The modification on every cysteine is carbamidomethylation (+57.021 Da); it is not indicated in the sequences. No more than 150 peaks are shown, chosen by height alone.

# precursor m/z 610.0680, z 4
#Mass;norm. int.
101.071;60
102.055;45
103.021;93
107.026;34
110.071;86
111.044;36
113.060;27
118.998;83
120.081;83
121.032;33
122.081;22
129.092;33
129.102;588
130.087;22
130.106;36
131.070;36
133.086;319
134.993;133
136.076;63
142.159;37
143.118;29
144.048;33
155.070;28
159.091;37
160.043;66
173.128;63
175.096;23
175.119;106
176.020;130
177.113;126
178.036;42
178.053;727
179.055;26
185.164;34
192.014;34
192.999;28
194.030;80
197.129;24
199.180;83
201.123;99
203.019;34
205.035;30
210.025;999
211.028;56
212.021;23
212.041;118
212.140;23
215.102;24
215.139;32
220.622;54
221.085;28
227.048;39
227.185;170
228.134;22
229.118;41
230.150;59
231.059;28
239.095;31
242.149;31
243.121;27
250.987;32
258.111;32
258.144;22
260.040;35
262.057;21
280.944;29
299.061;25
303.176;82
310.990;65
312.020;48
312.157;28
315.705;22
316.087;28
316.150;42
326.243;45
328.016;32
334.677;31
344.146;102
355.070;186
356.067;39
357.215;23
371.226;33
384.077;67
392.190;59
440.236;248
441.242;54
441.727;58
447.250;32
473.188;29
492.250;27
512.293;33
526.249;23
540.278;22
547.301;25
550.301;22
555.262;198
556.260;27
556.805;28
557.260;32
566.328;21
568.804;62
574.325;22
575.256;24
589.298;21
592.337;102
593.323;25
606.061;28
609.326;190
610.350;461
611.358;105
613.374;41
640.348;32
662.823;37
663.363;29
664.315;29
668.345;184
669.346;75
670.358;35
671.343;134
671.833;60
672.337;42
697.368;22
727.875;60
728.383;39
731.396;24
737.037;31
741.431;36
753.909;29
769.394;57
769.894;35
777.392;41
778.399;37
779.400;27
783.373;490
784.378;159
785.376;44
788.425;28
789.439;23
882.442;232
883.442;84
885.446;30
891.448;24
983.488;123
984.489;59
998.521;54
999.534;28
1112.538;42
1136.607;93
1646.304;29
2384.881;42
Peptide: TKNRLQQELDDLTVDLDHQR
How sure: 99%
Mods: none; Elemental formula: C101H169N33O37; Precursor error: +2.9 ppm; Intensity explained: 30%; Bond coverage: 12 of 19; Organism: Mus musculus
Ion assignments:
m/z 101.071: immonium Q
m/z 102.055: immonium E
m/z 110.071: immonium H
m/z 175.119: y1
m/z 212.140: b2-18
m/z 220.622: y3^2+
m/z 230.150: b2
m/z 303.176: y2
m/z 316.150: internal TVD
m/z 334.677: y5^2+
m/z 344.146: internal LDD
m/z 371.226: b6^2+
m/z 392.190: y6^2+
m/z 440.236: y3
m/z 441.242: y3 isotope
m/z 441.727: y7^2+
m/z 473.188: internal ELDD
m/z 492.250: y8^2+
m/z 512.293: internal NRLQ
m/z 540.278: y9-17^2+
m/z 547.301: b9-18^2+
m/z 555.262: y4
m/z 556.260: y4 isotope
m/z 613.374: b5
m/z 662.823: b11-17^2+
m/z 668.345: y5
m/z 669.346: y5 isotope
m/z 671.343: b11^2+
m/z 727.875: b12^2+
m/z 728.383: b12^2+ isotope
m/z 741.431: b6
m/z 769.394: b13-18^2+
m/z 769.894: b13-18^2+ isotope
m/z 783.373: y6
m/z 784.378: y6 isotope
m/z 785.376: y6 2nd isotope
m/z 882.442: y7
m/z 883.442: y7 isotope
m/z 885.446: b15^2+
m/z 983.488: y8
m/z 984.489: y8 isotope

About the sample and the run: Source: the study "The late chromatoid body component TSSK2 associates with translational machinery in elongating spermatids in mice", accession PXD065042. Organism of origin: Mus musculus. Proteolytic enzyme: trypsin. Note that the data were acquired on Q Exactive HF with HCD fragmentation.